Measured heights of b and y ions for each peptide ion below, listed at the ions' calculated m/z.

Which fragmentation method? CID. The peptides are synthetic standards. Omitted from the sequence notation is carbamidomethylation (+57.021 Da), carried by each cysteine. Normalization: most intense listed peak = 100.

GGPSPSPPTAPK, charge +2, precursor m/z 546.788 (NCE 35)
244.166 <12>[y2] 299.135 <23>[b4] 315.203 <2>[y3] 396.188 <4>[b5] 397.724 <11>[y8 2+] 483.220 <8>[b6]
489.766 <61>[y10 2+] 513.303 <2>[y5] 518.277 <2>[y11 2+] 610.356 <14>[y6] 697.388 <7>[y7] 778.373 <2>[b9]
794.441 <100>[y8] 849.410 <22>[b10] 881.473 <6>[y9]

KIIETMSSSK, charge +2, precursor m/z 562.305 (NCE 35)
234.145 <2>[y2] 242.186 <6>[b2] 321.177 <4>[y3] 355.270 <5>[b3] 408.209 <4>[y4] 484.313 <5>[b4]
489.252 <3>[b9 2+] 498.258 <2>[y9 2+] 539.249 <8>[y5] 585.361 <1>[b5] 640.297 <19>[y6] 716.401 <2>[b6]
769.340 <29>[y7] 803.433 <3>[b7] 882.424 <100>[y8] 890.465 <4>[b8] 977.497 <9>[b9] 995.508 <59>[y9]

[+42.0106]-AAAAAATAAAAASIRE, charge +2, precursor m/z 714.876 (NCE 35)
256.129 <3>[b3] 304.162 <18>[y2] 327.166 <4>[b4] 398.203 <8>[b5] 417.246 <13>[y3] 469.241 <12>[b6]
504.278 <48>[y4] 516.278 <1>[y11 2+] 551.796 <1>[y12 2+] 570.288 <15>[b7] 575.315 <29>[y5] 587.315 <2>[y13 2+]
622.833 <4>[y14 2+] 641.325 <100>[b8] 646.352 <23>[y6] 658.352 <10>[y15 2+] 783.400 <30>[b10] 788.426 <19>[y8]
854.437 <35>[b11] 859.463 <7>[y9] 925.474 <44>[b12] 960.511 <5>[y10] 1012.506 <11>[b13] 1031.548 <4>[y11]
1125.590 <3>[b14] 1281.691 <1>[b15]

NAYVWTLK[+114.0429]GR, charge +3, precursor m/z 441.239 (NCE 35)
186.087 <9>[b2] 232.140 <9>[y2] 237.643 <4>[y3 2+] 294.185 <8>[y4 2+] 344.709 <10>[y5 2+] 349.151 <6>[b3]
448.219 <3>[b4] 474.278 <17>[y3] 487.283 <21>[y7 2+] 545.788 <1>[b8 2+] 568.814 <100>[y8 2+] 587.362 <11>[y4]
604.333 <12>[y9 2+] 634.298 <2>[b5] 688.410 <5>[y5] 735.346 <2>[b6] 874.489 <3>[y6]

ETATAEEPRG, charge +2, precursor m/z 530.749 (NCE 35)
231.098 <3>[b2] 232.140 <3>[y2] 302.135 <5>[b3] 329.193 <61>[y3] 329.661 <13>[y6 2+] 380.185 <11>[y7 2+]
403.182 <6>[b4] 458.236 <78>[y4] 466.228 <4>[y9 2+] 474.219 <12>[b5] 493.233 <28>[b9 2+] 587.278 <100>[y5]
603.262 <7>[b6] 658.315 <63>[y6] 732.305 <9>[b7] 759.363 <21>[y7] 829.357 <1>[b8] 830.400 <17>[y8]
931.448 <9>[y9]

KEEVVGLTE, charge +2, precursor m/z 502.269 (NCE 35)
148.060 <9>[y1] 249.108 <68>[y2] 258.145 <9>[b2] 321.676 <2>[b6 2+] 362.192 <4>[y3] 378.219 <6>[b7 2+]
387.187 <23>[b3] 419.214 <40>[y4] 428.742 <34>[b8 2+] 486.256 <47>[b4] 518.282 <21>[y5] 585.324 <70>[b5]
617.350 <6>[y6] 642.346 <6>[b6] 746.393 <2>[y7] 755.430 <100>[b7] 856.477 <38>[b8]

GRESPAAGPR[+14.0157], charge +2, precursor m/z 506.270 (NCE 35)
189.135 <6>[y1] 214.130 <13>[b2] 243.145 <1>[y5 2+] 286.187 <9>[y2] 291.672 <14>[y6 2+] 299.651 <2>[b6 2+]
335.169 <2>[b7 2+] 343.172 <35>[b3] 363.680 <3>[b8 2+] 399.709 <2>[y8 2+] 414.246 <23>[y4] 430.204 <15>[b4]
485.283 <43>[y5] 582.336 <81>[y6] 598.294 <19>[b6] 669.368 <100>[y7] 726.353 <47>[b8] 798.410 <79>[y8]
823.406 <20>[b9]

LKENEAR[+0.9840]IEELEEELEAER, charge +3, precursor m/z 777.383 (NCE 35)
243.140 <1>[b4 2+] 304.162 <22>[y2] 371.229 <2>[b3] 373.688 <1>[y6 2+] 375.199 <59>[y3] 421.722 <2>[b7 2+]
438.209 <1>[y7 2+] 478.264 <2>[b8 2+] 485.272 <5>[b4] 502.730 <1>[y8 2+] 504.241 <100>[y4] 542.785 <7>[b9 2+]
559.272 <8>[y9 2+] 607.307 <16>[b10 2+] 614.314 <9>[b5] 617.325 <58>[y5] 623.794 <3>[y10 2+] 663.849 <28>[b11 2+]
685.352 <10>[b6] 688.315 <8>[y11 2+] 728.370 <65>[b12 2+] 744.857 <11>[y12 2+] 746.368 <44>[y6] 792.891 <13>[b13 2+]
823.399 <4>[y13 2+] 842.437 <19>[b7] 857.413 <82>[b14 2+] 858.918 <19>[y14 2+] 875.411 <60>[y7] 913.955 <100>[b15 2+]
923.439 <2>[y15 2+] 955.521 <16>[b8] 978.476 <98>[b16 2+] 980.461 <2>[y16 2+] 1004.453 <52>[y8] 1013.994 <62>[b17 2+]
1044.982 <4>[y17 2+] 1078.516 <64>[b18 2+] 1084.563 <9>[b9] 1117.537 <11>[y9] 1213.606 <11>[b10] 1246.580 <8>[y10]
1326.690 <7>[b11] 1375.622 <5>[y11] 1455.733 <4>[b12] 1584.775 <1>[b13]

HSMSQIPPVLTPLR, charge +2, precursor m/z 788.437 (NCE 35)
225.098 <1>[b2] 356.139 <2>[b3] 385.256 <4>[y3] 443.171 <1>[b4] 486.303 <4>[y4] 571.229 <8>[b5]
599.388 <4>[y5] 684.313 <52>[b6] 698.456 <3>[y6] 781.366 <2>[b7] 795.509 <3>[y7] 892.561 <100>[y8]
977.487 <3>[b9] 1005.646 <13>[y9] 1090.571 <3>[b10] 1133.704 <3>[y10] 1191.619 <3>[b11] 1220.736 <9>[y11]
1351.777 <11>[y12] 1401.756 <2>[b13] 1438.809 <3>[y13]

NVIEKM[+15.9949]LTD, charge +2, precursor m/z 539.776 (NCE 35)
214.119 <30>[b2] 235.092 <11>[y2] 327.203 <18>[b3] 348.177 <3>[y3] 433.220 <9>[y7 2+] 456.245 <8>[b4]
473.257 <55>[b8 2+] 482.755 <5>[y8 2+] 495.212 <2>[y4] 584.340 <2>[b5] 623.307 <10>[y5] 731.376 <3>[b6]
752.349 <31>[y6] 844.460 <18>[b7] 865.434 <100>[y7] 945.507 <3>[b8]

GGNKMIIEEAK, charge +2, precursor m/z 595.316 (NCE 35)
218.150 <12>[y2] 347.193 <9>[y3] 357.188 <40>[b4] 357.702 <4>[b7 2+] 476.235 <34>[y4] 481.273 <2>[y8 2+]
488.229 <28>[b5] 538.294 <100>[y9 2+] 566.805 <23>[y10 2+] 589.319 <28>[y5] 601.313 <9>[b6] 702.403 <41>[y6]
714.397 <26>[b7] 833.444 <68>[y7] 843.439 <9>[b8] 972.482 <12>[b9] 1043.519 <8>[b10] 1075.582 <1>[y9]

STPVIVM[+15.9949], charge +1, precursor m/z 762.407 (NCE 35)
265.122 <7>[y2] 378.206 <13>[y3] 385.208 <4>[b4] 498.292 <20>[b5] 574.327 <100>[y5] 597.361 <17>[b6]

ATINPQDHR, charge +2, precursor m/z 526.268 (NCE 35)
173.092 <3>[b2] 175.119 <4>[y1] 286.176 <1>[b3] 312.178 <29>[y2] 326.662 <10>[y5 2+] 383.683 <25>[y6 2+]
400.219 <13>[b4] 427.205 <4>[y3] 440.225 <30>[y7 2+] 490.749 <9>[y8 2+] 497.272 <3>[b5] 555.263 <4>[y4]
652.316 <100>[y5] 740.357 <11>[b7] 766.359 <40>[y6] 877.416 <6>[b8] 879.443 <7>[y7]